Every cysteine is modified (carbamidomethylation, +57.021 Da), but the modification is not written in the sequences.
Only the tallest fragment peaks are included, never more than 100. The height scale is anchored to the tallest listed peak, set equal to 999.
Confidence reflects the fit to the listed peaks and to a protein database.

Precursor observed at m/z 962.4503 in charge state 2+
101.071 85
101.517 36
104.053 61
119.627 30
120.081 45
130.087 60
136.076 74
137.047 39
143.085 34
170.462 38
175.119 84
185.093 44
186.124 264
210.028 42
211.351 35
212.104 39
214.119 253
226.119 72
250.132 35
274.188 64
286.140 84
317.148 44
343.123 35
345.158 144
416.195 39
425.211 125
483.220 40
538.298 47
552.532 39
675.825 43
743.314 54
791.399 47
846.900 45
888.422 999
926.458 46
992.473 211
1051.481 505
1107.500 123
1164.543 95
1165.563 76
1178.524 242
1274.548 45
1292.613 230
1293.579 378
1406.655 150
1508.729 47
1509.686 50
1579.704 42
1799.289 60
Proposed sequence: NVMASEGALYPCIDEVR (prob. 99%)
PTMs: only the fixed ones | Molecular formula: C81H130N22O28S2 | Precursor error: -0.3 ppm | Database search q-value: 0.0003 | Source protein: Malic enzyme (Tb11.02.3130, Q385M3) | Location: 499-515 | Organism: Trypanosoma brucei | Precursor neutral mass: 1922.886 Da | Order not fixed by the main ion series: N1-V2, S5-E6, G7-L9, P11-C12, D14-E15
Peak identities: y1 (175.12), y2 (274.19), y7 (888.42), y8 (1051.48), y11 (1292.61), y13 (1508.73), b2 (214.12), b3 (345.16), b4 (416.20), b12 (1293.58), b13 (1406.66), y15-H2O++ (846.90), b8-NH3 (743.31), a2 (186.12), immonium M (104.05), immonium Y (136.08)

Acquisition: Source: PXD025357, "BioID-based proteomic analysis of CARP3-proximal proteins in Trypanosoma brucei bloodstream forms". The biological material was derived from Trypanosoma brucei. Conditions of this sample: material: cells; time: bloodstream form. The peptides come from proteins digested with trypsin. Measurements were performed with Q Exactive as the instrument. The peak lists were processed by MaxQuant, which moves fragments of known charge to their 1+ m/z.